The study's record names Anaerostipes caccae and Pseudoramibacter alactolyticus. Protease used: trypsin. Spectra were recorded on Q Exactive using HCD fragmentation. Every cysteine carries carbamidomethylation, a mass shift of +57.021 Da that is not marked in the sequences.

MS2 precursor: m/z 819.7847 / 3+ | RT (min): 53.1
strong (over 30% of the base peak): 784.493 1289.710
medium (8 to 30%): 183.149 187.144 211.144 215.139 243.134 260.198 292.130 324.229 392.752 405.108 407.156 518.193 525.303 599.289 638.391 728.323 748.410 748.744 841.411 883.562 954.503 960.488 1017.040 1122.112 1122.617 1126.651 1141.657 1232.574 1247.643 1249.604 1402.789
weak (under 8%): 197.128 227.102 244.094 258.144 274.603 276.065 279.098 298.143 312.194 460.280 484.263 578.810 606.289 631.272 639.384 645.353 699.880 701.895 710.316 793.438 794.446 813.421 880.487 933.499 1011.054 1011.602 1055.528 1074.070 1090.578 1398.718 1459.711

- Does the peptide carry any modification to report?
  No, nothing to report.

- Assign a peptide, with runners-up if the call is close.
  ITPLLCDELIYDQVPVKAEIK
Chance of being right: 0.99

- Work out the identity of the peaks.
  - 784.49: y7
- 1289.71: y11
- 183.15: internal PL-CO
- 1122.62: y19++ isotope
- 211.14: internal PL
- 187.14: a2
- 215.14: b2
- 748.74: y19+++ isotope
- 1017.04: y17++
- 1402.79: y12
- 638.39: internal PVKAEI
- 1122.11: y19++
- 518.19: internal LCDE
- 960.49: y16++
- 1126.65: y10
- 748.41: y19+++
- 525.30: internal PVKAE
- 883.56: y8
- 407.16: internal YDQ
- 324.23: internal PLL
- 260.20: y2
- 405.11: internal CDE
- 599.29: internal PLLCD
- 243.13: internal EL
- 392.75: y7++
- 1011.60: y9
- 701.90: y12++
- 460.28: y4
- 645.35: y11++
- 813.42: b7
- 1055.53: b9
- 1090.58: b19-H2O++
- 880.49: y15++
- 276.07: internal CD
- 312.19: b3
- 197.13: b2-H2O
- 279.10: internal YD
- 244.09: internal DQ